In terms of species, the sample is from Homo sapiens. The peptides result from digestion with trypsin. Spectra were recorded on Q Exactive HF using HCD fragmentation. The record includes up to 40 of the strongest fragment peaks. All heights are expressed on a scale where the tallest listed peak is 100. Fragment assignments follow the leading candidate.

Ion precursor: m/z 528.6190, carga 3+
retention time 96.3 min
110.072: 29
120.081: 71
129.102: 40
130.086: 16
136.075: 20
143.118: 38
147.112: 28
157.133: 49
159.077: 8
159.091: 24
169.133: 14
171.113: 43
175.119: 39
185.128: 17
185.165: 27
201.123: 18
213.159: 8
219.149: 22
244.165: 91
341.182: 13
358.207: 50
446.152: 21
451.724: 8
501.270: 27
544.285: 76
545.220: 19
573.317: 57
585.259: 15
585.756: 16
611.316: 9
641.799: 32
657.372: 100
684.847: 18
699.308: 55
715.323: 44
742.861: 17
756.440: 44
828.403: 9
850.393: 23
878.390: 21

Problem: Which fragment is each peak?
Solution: 147.112 is y1 +K | 244.165 is y2 +P | 358.207 is y3 +N | 544.285 is y4 +W | 657.372 is y5 +I | 756.440 is y6 +V | 171.113 is b2 +VA | 715.323 is b8 | 828.403 is b9 +L | 129.102 is y1-18 | 130.086 is y1-17 | 341.182 is y3-17 | 143.118 is a2 | 185.165 is internal-LV-28 | 213.159 is internal-LV | 159.091 is imm(W)

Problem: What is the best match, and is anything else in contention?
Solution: VAVGSDADLVIWNPK
Certainty: 0.99
Could also be: none in contention

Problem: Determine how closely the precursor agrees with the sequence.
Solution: Since the calculated m/z is 528.6191, the error works out to -0.2 ppm.

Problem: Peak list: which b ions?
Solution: b2, b8 and b9.